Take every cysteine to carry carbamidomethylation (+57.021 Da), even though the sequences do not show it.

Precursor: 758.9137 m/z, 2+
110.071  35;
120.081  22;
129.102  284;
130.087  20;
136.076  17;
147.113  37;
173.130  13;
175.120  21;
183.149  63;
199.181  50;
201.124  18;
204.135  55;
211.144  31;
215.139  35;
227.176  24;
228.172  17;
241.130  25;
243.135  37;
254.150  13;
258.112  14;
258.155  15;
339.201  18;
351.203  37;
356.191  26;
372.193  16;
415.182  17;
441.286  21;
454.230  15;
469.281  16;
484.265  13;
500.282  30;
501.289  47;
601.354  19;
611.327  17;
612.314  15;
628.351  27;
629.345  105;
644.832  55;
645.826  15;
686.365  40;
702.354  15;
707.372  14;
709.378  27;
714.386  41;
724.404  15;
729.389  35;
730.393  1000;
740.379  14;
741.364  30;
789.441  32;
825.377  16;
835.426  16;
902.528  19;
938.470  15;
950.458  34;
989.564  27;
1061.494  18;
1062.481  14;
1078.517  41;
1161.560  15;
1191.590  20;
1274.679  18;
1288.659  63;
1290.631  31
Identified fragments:
y_1: 147.113
y_2: 204.135
y_3: 351.203
y_6: 707.372
y_7: 835.426
y_8: 950.458
y_9: 1078.517
y_10: 1191.590
y_11: 1288.659
y_11++: 644.832
b_2: 228.172
y_1-H2O: 129.102
y_1-NH3: 130.087
y_9-NH3: 1061.494
b_2-NH3: 211.144
imm. F: 120.081
Matches:
  VKPLQDQNELFGK selected as M+1 (90%)
PTMs: none; Formula: C68H110N18O21; Calculated mass: 1514.8093 Da; Intensity explained: 26%; Cleavages seen: 9 of 12; Precursor neutral mass: 1515.813 Da (M+1 peak)

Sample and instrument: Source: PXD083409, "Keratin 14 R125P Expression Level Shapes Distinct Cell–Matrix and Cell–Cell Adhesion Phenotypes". Biological source: Homo sapiens. The sample: material: integrin adhesion complexes from keratinocytes; time: 72 h culture; extract: DTBP-crosslinked integrin adhesion complex isolation, in-gel trypsin digestion. Cleaved with trypsin. What were the spectra measured on? Q Exactive HF.